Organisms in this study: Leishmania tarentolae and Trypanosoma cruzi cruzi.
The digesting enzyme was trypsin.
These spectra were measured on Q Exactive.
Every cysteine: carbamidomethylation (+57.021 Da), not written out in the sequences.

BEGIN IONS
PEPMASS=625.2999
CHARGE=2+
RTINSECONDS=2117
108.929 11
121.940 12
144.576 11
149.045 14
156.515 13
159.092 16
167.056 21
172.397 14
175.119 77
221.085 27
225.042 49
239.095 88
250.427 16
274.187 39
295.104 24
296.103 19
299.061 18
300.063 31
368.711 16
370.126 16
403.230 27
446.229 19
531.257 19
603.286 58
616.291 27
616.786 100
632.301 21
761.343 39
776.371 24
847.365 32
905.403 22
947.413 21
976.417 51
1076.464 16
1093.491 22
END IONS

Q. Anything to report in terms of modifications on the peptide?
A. No modifications to list.

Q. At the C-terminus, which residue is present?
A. Arginine [R].

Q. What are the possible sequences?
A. RAFENNDEVR (prob. 0.90)

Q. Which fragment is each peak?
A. y1 (175.119), y2 (274.187), y3 (403.230), prec-H2O++ (616.291), prec-NH3++ (616.786), y5 (632.301), b7 (847.365), b8 (976.417), y9-NH3 (1076.464), y9 (1093.491)

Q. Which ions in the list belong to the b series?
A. b7 and b8.

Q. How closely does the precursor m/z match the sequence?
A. The computed m/z is 625.2996; the error is therefore +0.4 ppm.